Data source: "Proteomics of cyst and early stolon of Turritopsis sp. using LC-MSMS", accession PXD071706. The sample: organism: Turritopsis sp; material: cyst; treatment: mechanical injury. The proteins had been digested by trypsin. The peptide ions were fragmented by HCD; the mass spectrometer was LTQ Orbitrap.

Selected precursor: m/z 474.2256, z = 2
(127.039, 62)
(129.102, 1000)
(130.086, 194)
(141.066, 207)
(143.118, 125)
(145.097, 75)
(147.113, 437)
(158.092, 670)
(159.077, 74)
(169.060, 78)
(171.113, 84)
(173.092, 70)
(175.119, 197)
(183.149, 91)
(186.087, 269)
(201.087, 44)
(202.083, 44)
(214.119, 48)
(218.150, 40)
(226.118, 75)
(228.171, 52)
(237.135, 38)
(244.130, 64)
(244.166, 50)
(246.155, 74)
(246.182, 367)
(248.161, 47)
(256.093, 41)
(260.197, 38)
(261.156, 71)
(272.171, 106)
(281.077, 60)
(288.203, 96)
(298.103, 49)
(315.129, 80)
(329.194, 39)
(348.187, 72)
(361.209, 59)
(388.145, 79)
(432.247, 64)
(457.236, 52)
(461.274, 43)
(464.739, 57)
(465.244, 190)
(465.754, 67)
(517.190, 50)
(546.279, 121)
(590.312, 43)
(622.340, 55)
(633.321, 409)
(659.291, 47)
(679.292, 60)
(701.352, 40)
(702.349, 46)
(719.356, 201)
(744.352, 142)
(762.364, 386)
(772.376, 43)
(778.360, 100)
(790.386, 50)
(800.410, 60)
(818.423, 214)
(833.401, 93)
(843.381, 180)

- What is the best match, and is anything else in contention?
  NAESNADVK
Estimated confidence: firm
Other possibilities: none found

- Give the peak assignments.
  129.102 [y1-H2O] | 130.086 [y1-NH3] | 147.113 [y1] | 158.092 [a2] | 169.060 [b2-NH3] | 173.092 [int(AE-CO)] | 186.087 [b2] | 201.087 [int(AE)] | 202.083 [int(SN)] | 228.171 [y2-H2O] | 246.182 [y2] | 298.103 [b3-NH3] | 315.129 [b3] | 361.209 [y3] | 388.145 [int(SNAD)] | 432.247 [y4] | 633.321 [y6] | 744.352 [y7-H2O] | 762.364 [y7] | 833.401 [y8]

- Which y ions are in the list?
  y1, y2, y3, y4, y6, y7 and y8.

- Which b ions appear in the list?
  b2 and b3.

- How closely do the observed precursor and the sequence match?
  Theoretical m/z 474.2251; mass error +1.1 ppm.

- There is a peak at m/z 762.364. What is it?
  m/z 762.364 is y7: the last 7 residues (ESNADVK), charge 1+.